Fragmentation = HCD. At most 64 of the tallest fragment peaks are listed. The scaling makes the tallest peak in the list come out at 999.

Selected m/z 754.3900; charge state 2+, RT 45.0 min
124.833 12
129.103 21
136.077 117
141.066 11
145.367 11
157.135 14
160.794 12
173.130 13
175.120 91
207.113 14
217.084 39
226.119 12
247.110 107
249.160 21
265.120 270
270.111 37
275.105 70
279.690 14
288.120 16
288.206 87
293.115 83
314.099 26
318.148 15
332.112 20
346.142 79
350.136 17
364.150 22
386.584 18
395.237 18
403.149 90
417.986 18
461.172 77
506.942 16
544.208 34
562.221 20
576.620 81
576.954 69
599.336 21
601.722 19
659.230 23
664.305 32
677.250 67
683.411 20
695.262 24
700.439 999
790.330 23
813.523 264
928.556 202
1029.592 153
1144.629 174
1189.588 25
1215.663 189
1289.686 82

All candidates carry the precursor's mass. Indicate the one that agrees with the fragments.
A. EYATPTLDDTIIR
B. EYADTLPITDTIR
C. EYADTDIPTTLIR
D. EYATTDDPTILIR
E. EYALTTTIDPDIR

Answer C: EYADTDIPTTLIR.

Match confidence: 99%
Peaks accounted for:
700.44	y6
265.12	a2
813.52	y7
928.56	y8
1215.66	y11
1144.63	y10
1029.59	y9
136.08	imm Y
175.12	y1
403.15	int. ADTD
288.21	y2
293.12	b2
346.14	b3-H2O
461.17	b4-H2O
275.11	b2-H2O
677.25	b6-H2O
217.08	int. DT
270.11	int. ADT-H2O
314.10	int. DTD-H2O
695.26	b6
790.33	b7-H2O
364.15	b3
599.34	y11-H2O²⁺
332.11	int. DTD
683.41	y6-NH3
562.22	b5-H2O
350.14	int. YAD
288.12	int. ADT